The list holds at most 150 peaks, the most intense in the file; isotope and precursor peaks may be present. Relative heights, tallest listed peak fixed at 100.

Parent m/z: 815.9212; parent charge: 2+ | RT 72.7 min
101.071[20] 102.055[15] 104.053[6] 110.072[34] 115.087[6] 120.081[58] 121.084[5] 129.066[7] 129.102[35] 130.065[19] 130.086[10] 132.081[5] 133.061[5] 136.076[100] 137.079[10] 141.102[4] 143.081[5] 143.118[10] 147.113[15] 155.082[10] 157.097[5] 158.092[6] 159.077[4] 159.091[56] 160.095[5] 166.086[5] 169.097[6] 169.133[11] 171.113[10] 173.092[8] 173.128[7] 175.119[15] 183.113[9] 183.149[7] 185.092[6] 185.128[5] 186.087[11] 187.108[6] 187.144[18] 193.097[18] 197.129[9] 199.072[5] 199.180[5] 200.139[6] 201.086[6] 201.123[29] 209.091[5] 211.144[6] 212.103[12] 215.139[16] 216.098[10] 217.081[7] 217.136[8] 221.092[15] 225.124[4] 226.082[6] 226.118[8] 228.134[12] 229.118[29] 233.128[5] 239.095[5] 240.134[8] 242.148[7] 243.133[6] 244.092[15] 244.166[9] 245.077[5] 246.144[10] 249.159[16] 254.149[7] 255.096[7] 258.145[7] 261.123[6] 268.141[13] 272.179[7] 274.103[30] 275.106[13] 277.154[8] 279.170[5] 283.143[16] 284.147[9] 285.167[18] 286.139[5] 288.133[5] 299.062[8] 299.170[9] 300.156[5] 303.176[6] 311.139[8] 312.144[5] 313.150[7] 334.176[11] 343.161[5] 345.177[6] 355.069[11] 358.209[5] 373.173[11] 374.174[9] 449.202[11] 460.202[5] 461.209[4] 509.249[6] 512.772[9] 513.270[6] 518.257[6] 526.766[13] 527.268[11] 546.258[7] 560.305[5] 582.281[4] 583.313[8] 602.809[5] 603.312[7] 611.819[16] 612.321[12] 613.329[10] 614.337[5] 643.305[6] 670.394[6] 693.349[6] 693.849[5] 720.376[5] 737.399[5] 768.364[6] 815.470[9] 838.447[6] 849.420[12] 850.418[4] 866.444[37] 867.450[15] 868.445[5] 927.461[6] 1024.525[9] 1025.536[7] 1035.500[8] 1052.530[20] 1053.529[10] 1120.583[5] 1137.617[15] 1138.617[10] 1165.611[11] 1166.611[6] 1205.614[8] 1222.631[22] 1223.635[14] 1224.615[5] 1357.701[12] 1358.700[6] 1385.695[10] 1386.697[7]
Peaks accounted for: 133.061 is y1 +N, 246.144 is y2 +I, 285.167 is b2 +QR, 737.399 is b7, 866.444 is b8 +E, 1052.530 is b9 +W, 526.766 is b9 2+, 1165.611 is b10 +I, 583.313 is b10 2+, 1222.631 is b11 +G, 611.819 is b11 2+, 1385.695 is b12 +Y, 693.349 is b12 2+, 228.134 is y2-H2O, 229.118 is y2-NH3, 449.202 is y4-NH3, 268.141 is b2-NH3, 720.376 is b7-NH3, 849.420 is b8-NH3, 1035.500 is b9-NH3, 518.257 is b9-NH3 2+, 1205.614 is b11-NH3, 602.809 is b11-H2O 2+, 603.312 is b11-NH3 2+, 101.071 is a1, 838.447 is a8, 1024.525 is a9, 1137.617 is a10, 1357.701 is a12, 299.170 is int(QGL), 300.156 is int(GLE), 334.176 is int(IGY), 102.055 is imm E, 136.076 is imm Y, 159.091 is imm W, 137.079 is imm Y isotope, 160.095 is imm W isotope, 527.268 is b9 2+ isotope, 612.321 is b11 2+ isotope, 693.849 is b12 2+ isotope, 850.418 is b8-NH3 isotope, 867.450 is b8 isotope, 1025.536 is a9 isotope, 1053.529 is b9 isotope, 1138.617 is a10 isotope, 1166.611 is b10 isotope, 1223.635 is b11 isotope, 1358.700 is a12 isotope, 1386.697 is b12 isotope
Peptide call: QRPGQGLEWIGYIN
Match confidence: 0.99
Modifications: none; Chemical formula: C74H111N21O21; Error: +0.9 ppm; Bonds covered: 8 of 13; Protein: BerH2-scFv-hpRNase (B0AZK4); Measured neutral mass: 1629.828 Da; Termini: one end was not made by the enzyme; Order not shown by the fragments: Q1-R2, P3-L7

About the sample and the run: The sample analysed here came from Drosophila melanogaster. Enzymatic digestion was performed using trypsin. Spectra from Q Exactive, fragmentation method HCD.